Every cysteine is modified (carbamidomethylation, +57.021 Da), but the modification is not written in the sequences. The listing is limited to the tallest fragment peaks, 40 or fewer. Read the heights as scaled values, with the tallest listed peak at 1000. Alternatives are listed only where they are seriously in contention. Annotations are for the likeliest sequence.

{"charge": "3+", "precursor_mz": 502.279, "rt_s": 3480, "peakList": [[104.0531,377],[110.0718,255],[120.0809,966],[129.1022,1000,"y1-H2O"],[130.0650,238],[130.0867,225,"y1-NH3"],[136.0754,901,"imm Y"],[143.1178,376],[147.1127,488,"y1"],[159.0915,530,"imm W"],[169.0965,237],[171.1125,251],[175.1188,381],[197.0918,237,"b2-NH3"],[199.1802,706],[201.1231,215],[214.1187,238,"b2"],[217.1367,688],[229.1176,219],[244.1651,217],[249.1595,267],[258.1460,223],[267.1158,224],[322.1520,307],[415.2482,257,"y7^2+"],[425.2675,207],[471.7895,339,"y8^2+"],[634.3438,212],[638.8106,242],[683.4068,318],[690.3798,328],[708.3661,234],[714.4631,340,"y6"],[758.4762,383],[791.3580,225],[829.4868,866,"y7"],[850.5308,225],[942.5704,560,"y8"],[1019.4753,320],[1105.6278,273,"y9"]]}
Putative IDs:
  VNWYLN[Deamidated]GQLIRK (99%)
Chemical formula: C70H109N19O18
Share of listed intensity explained: 41%
Backbone bonds with an ion: 6 of 11
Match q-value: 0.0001
Species: Mus musculus

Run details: Biological source: Mus musculus. Protease for the digest: trypsin. Note that the data were acquired on Q Exactive HF with HCD fragmentation.